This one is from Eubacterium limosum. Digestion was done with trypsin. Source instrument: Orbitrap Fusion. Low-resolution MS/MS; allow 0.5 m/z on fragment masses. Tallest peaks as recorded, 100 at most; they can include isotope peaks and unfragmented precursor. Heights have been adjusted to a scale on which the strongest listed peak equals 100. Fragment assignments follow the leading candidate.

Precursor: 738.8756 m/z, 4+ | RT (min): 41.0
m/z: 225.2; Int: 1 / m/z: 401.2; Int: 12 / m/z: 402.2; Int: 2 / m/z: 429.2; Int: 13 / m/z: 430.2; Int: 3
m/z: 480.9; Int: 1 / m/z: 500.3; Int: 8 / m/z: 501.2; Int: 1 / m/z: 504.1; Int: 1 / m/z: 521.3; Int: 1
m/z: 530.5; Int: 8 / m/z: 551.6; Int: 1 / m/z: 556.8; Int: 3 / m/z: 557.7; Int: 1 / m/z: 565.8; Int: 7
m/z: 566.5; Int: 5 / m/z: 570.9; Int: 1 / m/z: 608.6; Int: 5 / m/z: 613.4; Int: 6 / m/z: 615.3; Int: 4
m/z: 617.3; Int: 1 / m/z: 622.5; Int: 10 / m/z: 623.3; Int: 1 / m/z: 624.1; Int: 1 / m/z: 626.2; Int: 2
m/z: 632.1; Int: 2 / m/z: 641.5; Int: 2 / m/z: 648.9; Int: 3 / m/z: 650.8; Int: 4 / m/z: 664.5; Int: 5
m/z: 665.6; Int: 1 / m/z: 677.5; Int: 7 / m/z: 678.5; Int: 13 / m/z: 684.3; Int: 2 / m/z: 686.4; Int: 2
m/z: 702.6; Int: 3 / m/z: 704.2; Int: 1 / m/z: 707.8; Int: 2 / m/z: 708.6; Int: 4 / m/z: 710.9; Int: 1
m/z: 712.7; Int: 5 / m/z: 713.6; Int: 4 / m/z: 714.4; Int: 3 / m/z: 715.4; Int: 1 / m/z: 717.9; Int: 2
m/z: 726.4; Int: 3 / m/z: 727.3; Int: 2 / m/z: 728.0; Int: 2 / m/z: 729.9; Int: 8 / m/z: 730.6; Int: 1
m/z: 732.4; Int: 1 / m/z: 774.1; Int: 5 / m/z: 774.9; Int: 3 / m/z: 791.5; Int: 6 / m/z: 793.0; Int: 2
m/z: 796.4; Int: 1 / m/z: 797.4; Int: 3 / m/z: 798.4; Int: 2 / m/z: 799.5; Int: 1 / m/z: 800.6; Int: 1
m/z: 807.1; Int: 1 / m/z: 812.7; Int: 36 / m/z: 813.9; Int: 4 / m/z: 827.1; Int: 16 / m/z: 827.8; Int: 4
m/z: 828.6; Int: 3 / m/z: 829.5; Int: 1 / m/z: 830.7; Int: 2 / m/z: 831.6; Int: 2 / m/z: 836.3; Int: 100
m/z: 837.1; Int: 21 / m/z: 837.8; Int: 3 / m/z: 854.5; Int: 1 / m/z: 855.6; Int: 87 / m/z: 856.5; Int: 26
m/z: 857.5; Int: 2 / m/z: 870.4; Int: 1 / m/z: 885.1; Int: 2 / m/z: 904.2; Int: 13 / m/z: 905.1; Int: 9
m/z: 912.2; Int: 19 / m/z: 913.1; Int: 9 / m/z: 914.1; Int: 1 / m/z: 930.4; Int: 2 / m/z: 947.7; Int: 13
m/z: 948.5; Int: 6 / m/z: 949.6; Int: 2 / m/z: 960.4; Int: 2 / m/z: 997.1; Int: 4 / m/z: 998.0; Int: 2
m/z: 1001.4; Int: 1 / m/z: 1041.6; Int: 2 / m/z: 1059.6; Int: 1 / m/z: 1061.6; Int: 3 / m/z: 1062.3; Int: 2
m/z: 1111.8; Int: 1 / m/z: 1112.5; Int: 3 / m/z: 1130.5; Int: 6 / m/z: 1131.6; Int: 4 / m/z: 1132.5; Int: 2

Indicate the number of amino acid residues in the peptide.
Length: 28 residues.

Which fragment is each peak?
y6 797.4
y15²⁺ 827.1
y16²⁺ +G 855.6
y17²⁺ +L 912.2
y18²⁺ +A 947.7
y19²⁺ +V 997.1
y20²⁺ +E 1061.6
y23³⁺ +DVV 812.7
y24³⁺ +A 836.3
y26³⁺ +GF 904.2
b9 960.4
b11 +VA 1130.5
b12²⁺ +L 622.5
b4-H2O 429.2
b5-H2O 500.3
b6-H2O 615.3
b10-H2O 1041.6
b11-H2O 1112.5
b4-H2O 13C 430.2
b5-H2O 13C 501.2
y6 13C 798.4
b11 13C 1131.6

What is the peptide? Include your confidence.
- ELGFADVVEVALGADLGAVEEAHHYVNK	near certain, 99%

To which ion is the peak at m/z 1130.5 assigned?
The ion b11 gives the peak at m/z 1130.5; it corresponds to the first 11 residues (ELGFADVVEVA), charge 1+.

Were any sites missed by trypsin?
None.

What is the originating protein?
4Fe-4S dicluster domain-containing protein (B2M23_19320, A0AAC9W4A8), residues 258 to 285.